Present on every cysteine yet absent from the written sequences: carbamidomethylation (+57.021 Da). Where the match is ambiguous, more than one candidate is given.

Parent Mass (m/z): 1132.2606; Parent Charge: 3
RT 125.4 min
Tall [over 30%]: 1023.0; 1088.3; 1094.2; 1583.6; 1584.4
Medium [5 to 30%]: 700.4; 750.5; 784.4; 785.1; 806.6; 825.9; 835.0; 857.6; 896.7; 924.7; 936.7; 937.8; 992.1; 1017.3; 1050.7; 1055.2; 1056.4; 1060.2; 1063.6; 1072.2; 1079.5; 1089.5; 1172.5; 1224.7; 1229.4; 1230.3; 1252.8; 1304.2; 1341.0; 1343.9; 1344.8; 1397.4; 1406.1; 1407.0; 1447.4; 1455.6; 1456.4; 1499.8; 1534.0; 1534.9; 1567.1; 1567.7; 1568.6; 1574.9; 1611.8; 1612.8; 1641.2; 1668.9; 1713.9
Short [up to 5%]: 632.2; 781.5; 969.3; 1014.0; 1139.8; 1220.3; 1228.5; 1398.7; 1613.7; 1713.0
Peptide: DFGKLATYTSQQNITPDYVSLLQNLVRVNP (probable, 90%)
PTMs: none | Molecular formula: C152H240N40O48 | Calculated monoisotopic mass: 3393.7569 Da | Mass error: +0.9 ppm | Share of listed intensity explained: 38% | Cleavages seen: 9 of 29
Peaks accounted for:
b6 632.2
b14²⁺ 784.4
b15-H2O²⁺ 825.9
b15²⁺ 835.0
b19²⁺ 1072.2
y29³⁺ or b29³⁺ 1094.2
y11 1252.8
b25²⁺ 1406.1
b26²⁺ 1455.6
b27²⁺ 1534.0
y28²⁺ 1567.1
b14 1567.7
b14 M+1 1568.6
b28²⁺ 1583.6
b15 1668.9

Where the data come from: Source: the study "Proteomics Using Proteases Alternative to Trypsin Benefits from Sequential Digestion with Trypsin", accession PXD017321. The biological source of the sample is Schizosaccharomyces pombe OY26. The sample: strain: oy26; material: whole cell lysate; extract: in-gel digest with AspN. The sample was digested using Asp-N. Peptides were fragmented with CID and the spectra were recorded on LTQ Orbitrap Elite. Fragment tolerance: 0.5 m/z.